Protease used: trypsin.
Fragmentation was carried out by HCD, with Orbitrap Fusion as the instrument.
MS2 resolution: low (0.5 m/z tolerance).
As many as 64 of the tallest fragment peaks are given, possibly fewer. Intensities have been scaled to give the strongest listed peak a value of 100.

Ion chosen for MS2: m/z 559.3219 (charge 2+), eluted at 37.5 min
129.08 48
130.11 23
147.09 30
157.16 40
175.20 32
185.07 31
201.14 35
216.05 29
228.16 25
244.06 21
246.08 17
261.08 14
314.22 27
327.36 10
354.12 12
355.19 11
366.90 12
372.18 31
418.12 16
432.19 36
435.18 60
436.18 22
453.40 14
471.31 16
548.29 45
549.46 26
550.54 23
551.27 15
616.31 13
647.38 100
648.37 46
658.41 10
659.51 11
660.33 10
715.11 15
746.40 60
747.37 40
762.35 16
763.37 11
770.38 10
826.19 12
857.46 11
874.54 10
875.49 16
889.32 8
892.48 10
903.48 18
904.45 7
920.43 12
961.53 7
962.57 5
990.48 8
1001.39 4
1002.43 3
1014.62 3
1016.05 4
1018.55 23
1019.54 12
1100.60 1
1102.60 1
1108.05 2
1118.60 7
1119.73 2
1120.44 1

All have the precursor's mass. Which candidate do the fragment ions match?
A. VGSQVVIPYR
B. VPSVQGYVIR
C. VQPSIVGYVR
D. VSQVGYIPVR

Select A (VGSQVVIPYR).

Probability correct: 0.99
Annotated peaks: 647.38: y5 | 746.40: y6 | 435.18: y3 | 129.08: a2 | 648.37: y5 13C | 548.29: y4 | 157.16: b2 | 175.20: y1 | 372.18: b4 | 216.05: a3 | 1018.55: y9 | 436.18: y3 13C | 244.06: b3 | 471.31: b5 | 418.12: y3-NH3 | 762.35: b8-H2O | 1019.54: y9 13C | 354.12: b4-H2O | 857.46: y7-NH3 | 874.54: y7 | 961.53: y8 | 1001.39: y9-NH3